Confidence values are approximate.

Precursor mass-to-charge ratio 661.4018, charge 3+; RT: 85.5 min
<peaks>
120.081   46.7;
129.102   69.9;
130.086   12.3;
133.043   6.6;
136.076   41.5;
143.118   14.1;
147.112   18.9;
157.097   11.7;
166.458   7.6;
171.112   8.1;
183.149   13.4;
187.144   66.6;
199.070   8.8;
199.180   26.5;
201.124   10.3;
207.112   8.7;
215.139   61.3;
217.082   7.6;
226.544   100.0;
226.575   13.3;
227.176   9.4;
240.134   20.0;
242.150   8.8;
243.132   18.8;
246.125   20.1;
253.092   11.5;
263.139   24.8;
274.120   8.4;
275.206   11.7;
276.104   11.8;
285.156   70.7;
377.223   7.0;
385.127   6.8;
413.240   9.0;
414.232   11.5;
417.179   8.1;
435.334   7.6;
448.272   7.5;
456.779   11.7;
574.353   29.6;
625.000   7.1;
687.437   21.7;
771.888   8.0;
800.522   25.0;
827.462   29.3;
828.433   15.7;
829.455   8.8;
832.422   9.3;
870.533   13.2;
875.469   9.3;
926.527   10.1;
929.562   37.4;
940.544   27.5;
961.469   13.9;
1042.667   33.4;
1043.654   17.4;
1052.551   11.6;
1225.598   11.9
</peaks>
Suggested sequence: IEKLSQQIIEILGLEKK - 99%
Mods: none
Formula: C90H160N22O27
Theoretical neutral mass: 1981.1823 Da
Precursor error: +0.6 ppm
Explained intensity: 34%
Backbone bonds with an ion: 9 of 16
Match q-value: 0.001
Source protein: Glycine--tRNA ligase beta subunit (glyS, H9UCQ5)
Position in protein: 359-375
Taxon: Fervidobacterium pennivorans
Observed mass: 1981.184 Da
Peaks accounted for:
<peaks>
120.081   46.7 "none";
129.102   69.9 "y1-H2O";
130.086   12.3 "y1-NH3";
133.043   6.6 "none";
136.076   41.5 "none";
143.118   14.1 "none";
147.112   18.9 "y1";
157.097   11.7 "none";
166.458   7.6 "none";
171.112   8.1 "none";
183.149   13.4 "none";
187.144   66.6 "none";
199.070   8.8 "none";
199.180   26.5 "none";
201.124   10.3 "none";
207.112   8.7 "none";
215.139   61.3 "a2";
217.082   7.6 "none";
226.544   100.0 "none";
226.575   13.3 "none";
227.176   9.4 "none";
240.134   20.0 "none";
242.150   8.8 "none";
243.132   18.8 "b2";
246.125   20.1 "none";
253.092   11.5 "none";
263.139   24.8 "none";
274.120   8.4 "none";
275.206   11.7 "y2";
276.104   11.8 "none";
285.156   70.7 "none";
377.223   7.0 "none";
385.127   6.8 "none";
413.240   9.0 "int(EILG)";
414.232   11.5 "b7++";
417.179   8.1 "none";
435.334   7.6 "none";
448.272   7.5 "none";
456.779   11.7 "none";
574.353   29.6 "y5";
625.000   7.1 "none";
687.437   21.7 "y6";
771.888   8.0 "none";
800.522   25.0 "y7";
827.462   29.3 "b7";
828.433   15.7 "none";
829.455   8.8 "none";
832.422   9.3 "none";
870.533   13.2 "y15++";
875.469   9.3 "none";
926.527   10.1 "none";
929.562   37.4 "y8";
940.544   27.5 "b8";
961.469   13.9 "none";
1042.667   33.4 "none";
1043.654   17.4 "none";
1052.551   11.6 "none";
1225.598   11.9 "none"
</peaks>

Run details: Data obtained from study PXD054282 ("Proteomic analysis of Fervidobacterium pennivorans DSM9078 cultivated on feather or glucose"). Sample organism: Fervidobacterium pennivorans DSM 9078. The digest was prepared with trypsin. Instrument used: Orbitrap Exploris 480.